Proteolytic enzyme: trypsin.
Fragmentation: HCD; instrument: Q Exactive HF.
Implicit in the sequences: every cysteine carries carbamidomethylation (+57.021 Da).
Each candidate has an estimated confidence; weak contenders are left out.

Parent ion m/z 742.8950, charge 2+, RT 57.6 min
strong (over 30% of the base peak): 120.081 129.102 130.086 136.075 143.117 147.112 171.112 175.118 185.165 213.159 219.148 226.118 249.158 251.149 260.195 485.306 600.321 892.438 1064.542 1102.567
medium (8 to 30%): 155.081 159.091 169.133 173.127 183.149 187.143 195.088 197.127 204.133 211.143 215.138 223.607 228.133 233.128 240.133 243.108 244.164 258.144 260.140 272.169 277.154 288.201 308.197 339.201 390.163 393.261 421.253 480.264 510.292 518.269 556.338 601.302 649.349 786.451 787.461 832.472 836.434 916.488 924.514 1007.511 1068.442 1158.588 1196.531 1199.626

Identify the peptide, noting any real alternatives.
AVLHGPFNPYELK - confident, 99%

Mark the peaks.
- y1-H2O, 129.102
- Imm-Y, 136.075
- Imm-F, 120.081
- y7-H2O, 892.438
- y1, 147.112
- y9, 1064.542
- y1-NH3, 130.086
- a2, 143.117
- b2, 171.112
- y2, 260.195
- b8, 836.434
- y10++, 601.302
- a4, 393.261
- int(PYE), 390.163
- y8, 1007.511
- y5, 649.349
- b4, 421.253

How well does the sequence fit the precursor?
Compared with the calculated m/z (742.8985), the error amounts to -4.6 ppm.

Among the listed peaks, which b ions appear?
b2, b4 and b8.